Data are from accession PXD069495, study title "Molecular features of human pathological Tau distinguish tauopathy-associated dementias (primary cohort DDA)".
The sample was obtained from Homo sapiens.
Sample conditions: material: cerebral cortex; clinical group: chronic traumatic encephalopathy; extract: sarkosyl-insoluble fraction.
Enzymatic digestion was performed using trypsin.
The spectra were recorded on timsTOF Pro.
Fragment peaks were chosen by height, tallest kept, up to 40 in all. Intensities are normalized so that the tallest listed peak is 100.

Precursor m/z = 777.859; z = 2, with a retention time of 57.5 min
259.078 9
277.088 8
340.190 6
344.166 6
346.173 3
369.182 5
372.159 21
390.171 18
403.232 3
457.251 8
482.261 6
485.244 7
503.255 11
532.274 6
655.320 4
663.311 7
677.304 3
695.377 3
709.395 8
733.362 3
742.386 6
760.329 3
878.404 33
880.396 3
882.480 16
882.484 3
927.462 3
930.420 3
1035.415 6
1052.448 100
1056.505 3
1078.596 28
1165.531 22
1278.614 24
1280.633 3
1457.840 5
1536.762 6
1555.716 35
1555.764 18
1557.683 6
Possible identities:
  EM[+15.9949]LIC[+71.0371]TNMEDLR, 99%
Monoisotopic mass: 1553.6888 Da; Share of listed intensity explained: 60%; Bonds covered: 7 of 11; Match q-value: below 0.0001; Precursor neutral mass: 1553.703 Da
Fragment annotation: b2-H2O+ at 259.08, b2+ at 277.09, b3-H2O+ at 372.16, b3+ at 390.17, y3+ at 403.23, b4-H2O+ at 485.24, b4+ at 503.26, y4+ at 532.27, y5+ at 663.31, b5+ at 677.30, b6-H2O+ at 760.33, y7+ at 878.40, y8-NH3+ at 1035.42, y8+ at 1052.45, y9+ at 1165.53, y10+ at 1278.61